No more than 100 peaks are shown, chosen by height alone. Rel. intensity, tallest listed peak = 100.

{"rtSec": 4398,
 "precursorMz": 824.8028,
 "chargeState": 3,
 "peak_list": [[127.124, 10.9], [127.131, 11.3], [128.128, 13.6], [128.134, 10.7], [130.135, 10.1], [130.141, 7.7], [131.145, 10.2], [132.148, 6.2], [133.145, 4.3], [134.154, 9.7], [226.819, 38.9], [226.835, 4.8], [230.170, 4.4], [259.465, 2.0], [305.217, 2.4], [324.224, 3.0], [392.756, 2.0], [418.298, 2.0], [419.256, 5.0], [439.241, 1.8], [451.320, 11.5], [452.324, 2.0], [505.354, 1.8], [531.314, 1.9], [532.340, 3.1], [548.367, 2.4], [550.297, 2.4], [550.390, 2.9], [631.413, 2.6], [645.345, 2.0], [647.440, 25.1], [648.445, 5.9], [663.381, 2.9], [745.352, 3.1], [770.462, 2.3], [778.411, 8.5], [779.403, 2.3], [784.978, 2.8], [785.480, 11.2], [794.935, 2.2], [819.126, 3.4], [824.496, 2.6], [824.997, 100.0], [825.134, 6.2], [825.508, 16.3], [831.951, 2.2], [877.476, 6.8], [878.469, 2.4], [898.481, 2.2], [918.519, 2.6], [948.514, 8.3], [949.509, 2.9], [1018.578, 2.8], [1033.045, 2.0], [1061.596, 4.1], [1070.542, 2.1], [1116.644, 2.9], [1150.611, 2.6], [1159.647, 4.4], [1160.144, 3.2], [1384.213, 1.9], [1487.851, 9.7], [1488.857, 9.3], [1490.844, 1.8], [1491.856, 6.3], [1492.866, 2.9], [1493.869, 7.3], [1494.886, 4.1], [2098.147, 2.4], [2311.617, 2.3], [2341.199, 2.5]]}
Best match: (+304.21)-NMIN(+0.98)VALNNGTLQHPVK(+304.21)
Posterior probability: 99%
Theoretical neutral mass: 2471.3816 Da; Error: +2.0 ppm; Share of listed intensity explained: 39%; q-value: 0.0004; Measured neutral mass: 2471.387 Da
Peak labels:
mz,ion
451.32,y1
550.39,y2
647.44,y3
324.22,y3^2
392.76,y4^2
419.26,b1
550.30,b2
663.38,b3
778.41,b4
877.48,b5
948.51,b6
1061.60,b7
819.13,prec-NH3^3
127.12,tag reporter
127.13,tag reporter
128.13,tag reporter
128.13,tag reporter
130.14,tag reporter
130.14,tag reporter
131.15,tag reporter
132.15,tag reporter
133.15,tag reporter
134.15,tag reporter
452.32,y1 isotope
648.45,y3 isotope
949.51,b6 isotope

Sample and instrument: Digestion protease: trypsin. The peptides were measured on Orbitrap Fusion Lumos.